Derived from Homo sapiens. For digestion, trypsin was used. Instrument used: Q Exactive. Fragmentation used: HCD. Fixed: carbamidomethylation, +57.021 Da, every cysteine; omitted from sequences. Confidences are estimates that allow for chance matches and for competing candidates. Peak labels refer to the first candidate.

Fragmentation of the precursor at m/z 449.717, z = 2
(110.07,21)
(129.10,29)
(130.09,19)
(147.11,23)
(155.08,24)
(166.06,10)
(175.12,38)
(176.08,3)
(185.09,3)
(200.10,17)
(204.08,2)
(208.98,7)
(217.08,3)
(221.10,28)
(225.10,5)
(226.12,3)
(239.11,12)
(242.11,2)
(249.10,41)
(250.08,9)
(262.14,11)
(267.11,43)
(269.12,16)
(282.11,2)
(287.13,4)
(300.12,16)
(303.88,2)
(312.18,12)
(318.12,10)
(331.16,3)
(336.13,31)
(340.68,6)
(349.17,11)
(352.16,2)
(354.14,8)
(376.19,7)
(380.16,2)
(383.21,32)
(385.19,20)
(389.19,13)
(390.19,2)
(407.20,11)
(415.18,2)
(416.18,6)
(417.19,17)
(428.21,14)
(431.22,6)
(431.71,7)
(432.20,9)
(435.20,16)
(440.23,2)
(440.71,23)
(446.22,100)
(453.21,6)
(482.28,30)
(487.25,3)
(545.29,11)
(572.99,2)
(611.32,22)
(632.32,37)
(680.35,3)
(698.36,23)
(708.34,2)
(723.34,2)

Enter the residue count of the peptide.
8 amino acid residues.

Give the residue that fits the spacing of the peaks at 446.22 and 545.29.
gap=99.07; residue=valine (V); residue mass=99.07

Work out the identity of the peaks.
147.11 = y1; 262.14 = y2; 349.17 = y3; 446.22 = y4; 545.29 = y5; 632.32 = y6; 385.19 = y7^2; 267.11 = b2; 354.14 = b3; 453.21 = b4; 129.10 = y1-H2O; 130.09 = y1-NH3; 331.16 = y3-H2O; 428.21 = y4-H2O; 376.19 = y7-H2O^2; 249.10 = b2-H2O; 336.13 = b3-H2O; 435.20 = b4-H2O; 239.11 = a2; 440.71 = precursor-H2O^2; 185.09 = internal-PS; 225.10 = internal-HS; 282.11 = internal-PSD-H2O; 300.12 = internal-PSD; 110.07 = imm(H)

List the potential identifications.
1) EHSVPSDK: 99%

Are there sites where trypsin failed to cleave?
No missed cleavages.

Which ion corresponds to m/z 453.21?
For m/z 453.21, the assignment is b4: the first 4 residues (EHSV), charge 1+.